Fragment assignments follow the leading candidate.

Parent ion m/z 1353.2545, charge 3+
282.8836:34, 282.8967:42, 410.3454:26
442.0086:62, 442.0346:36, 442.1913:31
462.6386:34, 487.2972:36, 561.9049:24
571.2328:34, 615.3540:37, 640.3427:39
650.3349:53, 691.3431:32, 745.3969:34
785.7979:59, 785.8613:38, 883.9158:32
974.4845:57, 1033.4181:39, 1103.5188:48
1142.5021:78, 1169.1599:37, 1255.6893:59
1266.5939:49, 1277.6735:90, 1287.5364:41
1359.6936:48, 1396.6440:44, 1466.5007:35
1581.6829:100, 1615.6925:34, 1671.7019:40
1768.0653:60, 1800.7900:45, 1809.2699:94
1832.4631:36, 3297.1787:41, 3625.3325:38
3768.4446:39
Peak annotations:
| m/z | ion |
|---|---|
| 1581.6829 | y13 |
| 1142.5021 | b11 |
| 974.4845 | y8 |
| 1266.5939 | y10 |
| 1103.5188 | y9 |
| 1671.7019 | y29-NH3++ |
| 615.3540 | y5 |
| 487.2972 | y4 |
| 571.2328 | b6 |
| 1615.6925 | y28++ |
| 442.1913 | b5 |
Assignment: SDPAAEQEASRPNTSYQDQSGEQGEEYETEEQLQAR
Confidence: fairly high
Mods: none
Theoretical neutral mass: 4056.7329 Da
Explained intensity: 30%
Bonds covered: 10 of 35
Protein: Ubiquinone biosynthesis protein (COQ9, A0A2D1CM49)
Residues: 85-120
Species: Sparus aurata
Order taken from the database: S1-A5, Q7-E8, A9-R11, P12-Q23, G24-E26, T29-E31, L33-R36

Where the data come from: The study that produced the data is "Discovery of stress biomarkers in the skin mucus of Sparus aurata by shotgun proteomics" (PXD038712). This sample is of Sparus aurata origin. Recorded for this sample: material: skin mucus; treatment: hypoxia. Cleaved with trypsin. Instrument = Q Exactive.